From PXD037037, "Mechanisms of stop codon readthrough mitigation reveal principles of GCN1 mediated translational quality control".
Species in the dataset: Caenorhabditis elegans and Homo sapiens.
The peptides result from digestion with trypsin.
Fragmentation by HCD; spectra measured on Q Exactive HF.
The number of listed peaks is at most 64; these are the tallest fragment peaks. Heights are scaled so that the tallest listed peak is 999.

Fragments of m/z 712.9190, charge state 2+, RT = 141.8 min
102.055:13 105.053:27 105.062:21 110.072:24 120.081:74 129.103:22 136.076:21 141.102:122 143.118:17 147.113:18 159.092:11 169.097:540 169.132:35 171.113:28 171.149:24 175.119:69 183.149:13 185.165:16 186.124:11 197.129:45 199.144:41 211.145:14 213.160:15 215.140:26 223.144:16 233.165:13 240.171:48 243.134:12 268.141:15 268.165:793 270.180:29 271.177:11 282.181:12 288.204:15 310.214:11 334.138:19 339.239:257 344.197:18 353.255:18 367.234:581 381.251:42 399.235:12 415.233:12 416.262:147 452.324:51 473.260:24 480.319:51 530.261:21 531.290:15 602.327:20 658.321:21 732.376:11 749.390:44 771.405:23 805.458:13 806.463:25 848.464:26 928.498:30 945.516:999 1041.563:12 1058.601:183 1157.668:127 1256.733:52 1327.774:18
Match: PAVVIPVFADQIR
Confidence in the match: firm, 99%
Modified residues: none
Formula: C67H109N17O17
Calculated monoisotopic mass: 1423.8187 Da
Precursor mass error: +3.3 ppm
Matched intensity: 92%
Cleavages seen: 12 of 12
Protein: glucuronosyltransferase (ugt-29, H2L0C9)
Position in protein: 393-405
Observed mass: 1423.823 Da
Order not fixed by the main ion series: none
What each peak is:
* 175.119 = y1
* 288.204 = y2
* 416.262 = y3
* 531.290 = y4
* 602.327 = y5
* 749.390 = y6
* 848.464 = y7
* 945.516 = y8
* 473.260 = y8++
* 1058.601 = y9
* 1157.668 = y10
* 1256.733 = y11
* 1327.774 = y12
* 169.097 = b2
* 268.165 = b3
* 367.234 = b4
* 480.319 = b5
* 271.177 = y2-NH3
* 399.235 = y3-NH3
* 928.498 = y8-NH3
* 141.102 = a2
* 240.171 = a3
* 339.239 = a4
* 452.324 = a5
* 143.118 = internal AV-CO
* 169.132 = internal PV-CO
* 171.113 = internal AV
* 171.149 = internal VV-CO
* 183.149 = internal IP-CO
* 185.165 = internal VI-CO
* 197.129 = internal PV
* 199.144 = internal VV
* 211.145 = internal IP
* 213.160 = internal VI
* 270.180 = internal AVV
* 310.214 = internal VIP
* 334.138 = internal FAD
* 344.197 = internal PVF
* 415.233 = internal PVFA
* 530.261 = internal PVFAD
* 658.321 = internal PVFADQ
* 120.081 = imm(F)